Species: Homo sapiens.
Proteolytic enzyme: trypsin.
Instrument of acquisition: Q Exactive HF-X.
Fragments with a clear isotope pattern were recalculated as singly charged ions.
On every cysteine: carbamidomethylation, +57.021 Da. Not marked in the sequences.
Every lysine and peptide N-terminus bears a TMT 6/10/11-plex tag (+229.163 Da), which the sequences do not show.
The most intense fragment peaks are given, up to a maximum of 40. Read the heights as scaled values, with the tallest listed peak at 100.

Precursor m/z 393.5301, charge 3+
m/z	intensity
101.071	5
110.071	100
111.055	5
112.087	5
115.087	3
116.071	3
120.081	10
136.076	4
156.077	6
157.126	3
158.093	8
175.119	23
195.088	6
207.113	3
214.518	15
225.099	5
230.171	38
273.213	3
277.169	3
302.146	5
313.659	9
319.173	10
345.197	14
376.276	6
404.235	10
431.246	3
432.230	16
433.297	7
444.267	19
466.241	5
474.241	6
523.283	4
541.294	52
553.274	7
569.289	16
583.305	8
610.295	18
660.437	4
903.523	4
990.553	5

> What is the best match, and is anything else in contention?
DSHGSFGSR - high

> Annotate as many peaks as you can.
110.071 imm(H); 541.294 a3; 230.171 cleaved tag; 175.119 y1; 610.295 y6; 432.230 b2; 569.289 b3; 345.197 b1; 319.173 y3; 404.235 a2; 120.081 imm(F); 313.659 b4²⁺; 158.093 y1-NH3; 553.274 y5; 195.088 internal HG; 112.087 imm(R-NH3); 302.146 y3-NH3; 225.099 internal SH; 466.241 y4

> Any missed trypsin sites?
No, none.